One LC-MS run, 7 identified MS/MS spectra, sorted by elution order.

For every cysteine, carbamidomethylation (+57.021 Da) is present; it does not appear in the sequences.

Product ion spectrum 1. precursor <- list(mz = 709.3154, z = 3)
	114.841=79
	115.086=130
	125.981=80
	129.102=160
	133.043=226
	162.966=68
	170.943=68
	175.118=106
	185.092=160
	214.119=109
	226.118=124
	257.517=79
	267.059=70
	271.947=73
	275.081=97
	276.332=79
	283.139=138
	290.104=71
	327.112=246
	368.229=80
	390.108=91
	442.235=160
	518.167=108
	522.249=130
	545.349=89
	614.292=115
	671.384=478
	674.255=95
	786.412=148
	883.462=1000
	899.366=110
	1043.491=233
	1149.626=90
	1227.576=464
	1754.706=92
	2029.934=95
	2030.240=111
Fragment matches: 175.118 y(1), 671.384 y(6), 786.412 y(7), 883.462 y(8), 442.235 y(8)^2+, 1043.491 y(9), 522.249 y(9)^2+, 1227.576 y(11), 614.292 y(11)^2+, 214.119 b(2), 674.255 b(6), 899.366 b(8), 368.229 y(3)-17, 185.092 internal PS, 226.118 internal PQ, 275.081 internal NC, 283.139 internal QGP, 390.108 internal NCD, 518.167 internal NCDQ, 133.043 immonium C(cam)
Candidate peptides: {"VNCDQGPQPSCPDGQTPLR": "90%"}
Molecular formula: C85H136N28O32S2 | Precursor error: -3.4 ppm | Matched intensity: 71%

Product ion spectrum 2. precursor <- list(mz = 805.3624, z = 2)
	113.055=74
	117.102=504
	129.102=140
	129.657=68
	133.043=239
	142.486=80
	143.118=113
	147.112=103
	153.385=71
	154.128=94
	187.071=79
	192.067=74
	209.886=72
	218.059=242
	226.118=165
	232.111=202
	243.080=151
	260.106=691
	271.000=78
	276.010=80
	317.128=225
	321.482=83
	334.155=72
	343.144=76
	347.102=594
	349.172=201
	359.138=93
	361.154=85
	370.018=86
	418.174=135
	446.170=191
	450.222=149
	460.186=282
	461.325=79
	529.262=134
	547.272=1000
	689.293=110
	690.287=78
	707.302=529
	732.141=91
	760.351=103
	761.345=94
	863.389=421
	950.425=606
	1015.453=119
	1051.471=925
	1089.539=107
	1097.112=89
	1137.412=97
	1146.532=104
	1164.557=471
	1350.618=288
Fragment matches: 147.112 y(1), 349.172 y(3), 450.222 y(4), 547.272 y(5), 707.302 y(6), 863.389 y(8), 950.425 y(9), 1051.471 y(10), 1164.557 y(11), 1350.618 y(13), 260.106 b(2), 317.128 b(3), 446.170 b(4), 129.102 y(1)-18, 529.262 y(5)-18, 689.293 y(6)-18, 232.111 a(2), 418.174 a(4), 187.071 internal GE, 218.059 internal CG, 347.102 internal CGE, 359.138 internal CPT, 460.186 internal CGEL, 133.043 immonium C(cam)
Candidate peptides: {"VCGELTSGVCPTSDK": "99%"}
Molecular formula: C64H108N18O26S2 | Precursor error: -1.3 ppm | Matched intensity: 73%

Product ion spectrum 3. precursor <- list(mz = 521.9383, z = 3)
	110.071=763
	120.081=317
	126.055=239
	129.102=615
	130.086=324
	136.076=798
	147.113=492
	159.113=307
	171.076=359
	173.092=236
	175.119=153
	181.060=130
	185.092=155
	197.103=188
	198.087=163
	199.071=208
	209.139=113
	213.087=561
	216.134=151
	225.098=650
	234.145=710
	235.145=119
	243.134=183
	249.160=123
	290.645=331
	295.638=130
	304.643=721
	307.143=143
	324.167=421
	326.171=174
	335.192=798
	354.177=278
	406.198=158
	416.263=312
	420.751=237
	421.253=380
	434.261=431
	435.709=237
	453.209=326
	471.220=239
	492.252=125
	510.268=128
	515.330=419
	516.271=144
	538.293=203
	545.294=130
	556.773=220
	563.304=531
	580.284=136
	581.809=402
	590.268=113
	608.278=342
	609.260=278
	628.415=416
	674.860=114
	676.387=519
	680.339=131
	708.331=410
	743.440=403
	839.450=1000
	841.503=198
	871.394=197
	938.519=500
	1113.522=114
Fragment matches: 147.113 y(1), 234.145 y(2), 335.192 y(3), 434.261 y(4), 563.304 y(5), 676.387 y(6), 839.450 y(7), 938.519 y(8), 538.293 y(9)^2+, 581.809 y(10)^2+, 674.860 y(12)^2+, 129.102 y(1)-18, 130.086 y(1)-17, 216.134 y(2)-18, 545.294 y(5)-18, 198.087 b(2)-18, 199.071 b(2)-17, 471.220 b(5)-18, 608.278 b(6)-18, 609.260 b(6)-17, 304.643 b(6)-18^2+, 708.331 b(7)-17, 354.177 b(7)-18^2+, 871.394 b(8)-17, 435.709 b(8)-18^2+, 492.252 b(9)-18^2+, 1113.522 b(10)-17, 556.773 b(10)-18^2+, 197.103 internal SH-28, 225.098 internal SH, 243.134 internal LE, 324.167 internal VSH, 406.198 internal YLE, 110.071 immonium H, 136.076 immonium Y
Candidate peptides: {"QSSVSHVYLEVTSK": "99%"}
Molecular formula: C68H110N18O24 | Precursor error: -0.6 ppm | Matched intensity: 66%

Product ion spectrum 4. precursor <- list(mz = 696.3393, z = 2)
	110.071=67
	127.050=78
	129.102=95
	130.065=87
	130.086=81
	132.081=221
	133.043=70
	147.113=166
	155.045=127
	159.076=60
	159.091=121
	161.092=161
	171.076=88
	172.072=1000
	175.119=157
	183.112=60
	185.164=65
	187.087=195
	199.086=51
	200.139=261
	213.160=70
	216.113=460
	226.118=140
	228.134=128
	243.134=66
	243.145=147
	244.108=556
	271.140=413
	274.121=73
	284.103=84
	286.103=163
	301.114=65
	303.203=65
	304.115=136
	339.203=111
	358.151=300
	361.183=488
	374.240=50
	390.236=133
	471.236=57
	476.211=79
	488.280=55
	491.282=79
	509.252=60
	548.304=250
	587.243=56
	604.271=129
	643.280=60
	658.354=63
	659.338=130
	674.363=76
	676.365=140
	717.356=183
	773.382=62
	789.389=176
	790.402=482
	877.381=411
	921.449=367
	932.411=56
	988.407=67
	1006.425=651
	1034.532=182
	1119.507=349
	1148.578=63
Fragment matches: 147.113 y(1), 303.203 y(3), 390.236 y(4), 491.282 y(5), 548.304 y(6), 676.365 y(7), 790.402 y(8), 921.449 y(9), 1034.532 y(10), 1148.578 y(11), 244.108 b(2), 358.151 b(3), 471.236 b(4), 129.102 y(1)-18, 130.086 y(1)-17, 658.354 y(7)-18, 659.338 y(7)-17, 773.382 y(8)-17, 509.252 y(10)-17^2+, 216.113 a(2), 159.091 immonium W
Candidate peptides: {"GWNLMNQGTSGVK": "99%"}
Molecular formula: C59H94N18O19S | Precursor error: -1.6 ppm | Matched intensity: 35%
Apparently also in the isolation window: GNVLECLQDGER [z=2] - 172.072 b(2), 175.119 y(1), 271.140 b(3), 361.183 y(3), 476.211 y(4), 604.271 y(5), 717.356 y(6), 877.381 y(7), 1006.425 y(8), 1119.507 y(9)

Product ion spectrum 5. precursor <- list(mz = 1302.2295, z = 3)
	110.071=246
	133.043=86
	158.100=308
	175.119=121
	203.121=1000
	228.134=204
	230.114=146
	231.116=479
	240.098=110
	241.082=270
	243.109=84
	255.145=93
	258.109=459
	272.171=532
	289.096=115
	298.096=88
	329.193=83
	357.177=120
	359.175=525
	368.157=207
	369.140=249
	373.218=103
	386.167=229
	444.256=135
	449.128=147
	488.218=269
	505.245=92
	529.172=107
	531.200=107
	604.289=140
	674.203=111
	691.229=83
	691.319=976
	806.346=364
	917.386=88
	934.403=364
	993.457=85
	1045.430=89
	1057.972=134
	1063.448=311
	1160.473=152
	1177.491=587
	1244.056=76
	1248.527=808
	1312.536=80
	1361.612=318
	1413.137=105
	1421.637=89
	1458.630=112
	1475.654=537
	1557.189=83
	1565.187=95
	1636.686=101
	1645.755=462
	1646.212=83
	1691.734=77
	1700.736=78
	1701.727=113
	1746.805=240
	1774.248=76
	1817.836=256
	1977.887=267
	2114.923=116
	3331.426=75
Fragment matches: 175.119 y(1), 272.171 y(2), 373.218 y(3), 444.256 y(4), 604.289 y(5), 691.319 y(6), 806.346 y(7), 934.403 y(8), 1063.448 y(9), 1177.491 y(10), 1248.527 y(11), 1361.612 y(12), 1475.654 y(13), 1645.755 y(15), 1746.805 y(16), 1817.836 y(17), 1977.887 y(18), 2114.923 y(19), 1057.972 y(19)^2+, 1565.187 y(27)^2+, 231.116 b(2), 359.175 b(3), 488.218 b(4), 255.145 y(2)-17, 917.386 y(8)-17, 1045.430 y(9)-18, 1160.473 y(10)-17, 1458.630 y(13)-17, 1636.686 y(28)-17^2+, 1700.736 y(29)-17^2+, 203.121 a(2), 228.134 internal VQ, 230.114 internal ATG, 240.098 internal QE-18, 243.109 internal QN, 258.109 internal QE, 289.096 internal QC, 298.096 internal HC, 357.177 internal VQE, 368.157 internal QEQ-18, 386.167 internal QEQ, 449.128 internal QCC, 531.200 internal CQNQ, 110.071 immonium H, 133.043 immonium C(cam)
Candidate peptides: {"MVQEQCCQNQLEELHCATGINLANEQDSCATPR": "99%"}
Molecular formula: C154H250N50O59S5 | Precursor error: -0.9 ppm | Matched intensity: 84%

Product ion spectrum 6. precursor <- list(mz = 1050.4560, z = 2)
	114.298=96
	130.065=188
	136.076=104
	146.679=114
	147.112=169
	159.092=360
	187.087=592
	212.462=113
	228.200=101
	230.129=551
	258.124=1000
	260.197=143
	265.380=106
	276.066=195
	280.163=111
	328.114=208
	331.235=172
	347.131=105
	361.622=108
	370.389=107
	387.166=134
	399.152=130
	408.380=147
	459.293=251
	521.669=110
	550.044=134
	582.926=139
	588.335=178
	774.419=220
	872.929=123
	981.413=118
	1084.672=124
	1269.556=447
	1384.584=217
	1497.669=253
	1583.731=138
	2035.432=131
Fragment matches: 147.112 y(1), 260.197 y(2), 331.235 y(3), 459.293 y(4), 588.335 y(5), 774.419 y(6), 1269.556 y(10), 1384.584 y(11), 1497.669 y(12), 258.124 b(2), 387.166 b(3), 230.129 a(2), 276.066 internal CD, 136.076 immonium Y, 159.092 immonium W
Candidate peptides: {"AWEDTLDGYCDWEQAIK": "99%"}
Molecular formula: C93H130N22O32S | Precursor error: +1.5 ppm | Matched intensity: 58%

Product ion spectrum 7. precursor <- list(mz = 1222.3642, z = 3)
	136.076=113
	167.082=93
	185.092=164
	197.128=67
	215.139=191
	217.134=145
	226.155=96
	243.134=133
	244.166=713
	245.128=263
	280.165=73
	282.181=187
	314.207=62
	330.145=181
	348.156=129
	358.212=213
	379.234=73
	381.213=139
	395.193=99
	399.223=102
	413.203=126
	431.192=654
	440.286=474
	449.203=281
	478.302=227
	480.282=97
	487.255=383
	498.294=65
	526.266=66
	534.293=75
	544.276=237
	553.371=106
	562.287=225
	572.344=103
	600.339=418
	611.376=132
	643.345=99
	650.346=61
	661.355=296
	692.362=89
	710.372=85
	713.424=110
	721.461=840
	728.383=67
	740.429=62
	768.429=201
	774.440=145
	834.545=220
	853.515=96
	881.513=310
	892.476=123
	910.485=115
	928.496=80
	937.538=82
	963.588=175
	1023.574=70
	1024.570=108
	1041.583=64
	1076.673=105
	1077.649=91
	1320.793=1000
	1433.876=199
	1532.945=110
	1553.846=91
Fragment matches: 244.166 y(2), 440.286 y(4), 553.371 y(5), 721.461 y(7), 834.545 y(8), 963.588 y(9), 1076.673 y(10), 1320.793 y(12), 1433.876 y(13), 1532.945 y(14), 243.134 b(2), 728.383 b(7), 928.496 b(9), 1041.583 b(10), 226.155 y(2)-18, 413.203 b(4)-18, 710.372 b(7)-18, 910.485 b(9)-18, 1023.574 b(10)-18, 1553.846 b(16)-18, 215.139 a(2), 167.082 internal PS-18, 185.092 internal PS, 197.128 internal VP, 217.134 internal PF-28, 245.128 internal PF, 282.181 internal LPA, 314.207 internal ITV, 330.145 internal PSY-18, 348.156 internal PSY, 358.212 internal LPF, 379.234 internal PALP, 399.223 internal ISTP, 449.203 internal PSYT, 478.302 internal PALPV, 487.255 internal PFLE, 498.294 internal PSITV, 562.287 internal PSYTL, 600.339 internal PFLEL, 611.376 internal PSITVL, 661.355 internal PSYTLV, 136.076 immonium Y
Candidate peptides: {"EISTPSITVLGSSISVPSYTLVLPFLELPALPVPK": "90%"}
Molecular formula: C173H282N36O50 | Precursor error: +2.1 ppm | Matched intensity: 74%

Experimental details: Proteins were digested with trypsin. What were the spectra measured on? Q Exactive.